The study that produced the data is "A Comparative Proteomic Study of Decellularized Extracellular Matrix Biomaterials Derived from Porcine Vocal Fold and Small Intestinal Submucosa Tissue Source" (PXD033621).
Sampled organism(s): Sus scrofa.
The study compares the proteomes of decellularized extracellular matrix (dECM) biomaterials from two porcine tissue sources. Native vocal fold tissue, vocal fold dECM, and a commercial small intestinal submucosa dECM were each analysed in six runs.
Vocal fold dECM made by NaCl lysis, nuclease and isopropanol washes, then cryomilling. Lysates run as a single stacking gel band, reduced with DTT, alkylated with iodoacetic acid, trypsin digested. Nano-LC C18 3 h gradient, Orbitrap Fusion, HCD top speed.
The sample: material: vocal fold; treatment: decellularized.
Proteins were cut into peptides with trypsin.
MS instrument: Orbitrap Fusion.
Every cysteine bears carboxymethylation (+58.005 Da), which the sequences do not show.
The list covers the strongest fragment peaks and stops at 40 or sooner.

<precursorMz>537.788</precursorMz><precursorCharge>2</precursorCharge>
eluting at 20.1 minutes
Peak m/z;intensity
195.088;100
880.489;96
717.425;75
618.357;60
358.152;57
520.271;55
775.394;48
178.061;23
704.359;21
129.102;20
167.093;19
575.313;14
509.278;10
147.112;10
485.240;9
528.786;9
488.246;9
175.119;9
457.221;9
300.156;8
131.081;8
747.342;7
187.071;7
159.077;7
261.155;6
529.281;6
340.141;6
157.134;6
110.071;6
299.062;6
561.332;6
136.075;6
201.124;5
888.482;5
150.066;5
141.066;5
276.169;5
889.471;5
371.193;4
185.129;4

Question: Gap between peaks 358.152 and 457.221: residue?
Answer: A residue mass of 99.068, that of valine (V), matches the observed gap of 99.069.

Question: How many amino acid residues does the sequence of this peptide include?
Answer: Residues: 10.

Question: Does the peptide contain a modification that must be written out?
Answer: No, nothing to report.

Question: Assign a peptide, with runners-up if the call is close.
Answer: GHYVGTLTAR, near certain, 99%

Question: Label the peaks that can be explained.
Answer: b2 195.09; y8 880.49; y7 717.43; y6 618.36; b3 358.15; a2 167.09; y9^2 509.28; precursor-H2O^2 528.79; y1 175.12; b4 457.22; int. GT-CO 131.08; int. GT 159.08; precursor-NH3^2 529.28; b3-H2O 340.14; Imm-H 110.07; y5 561.33; Imm-Y 136.08; int. GT-H2O 141.07
Likely also present: ADIAESQVNK, 2+, precursor 537.78. Ions: y1 147.11; b2 187.07; y2 261.16; b3 300.16; b4 371.19; y5 575.31; y6 704.36; y7 775.39; y8 888.48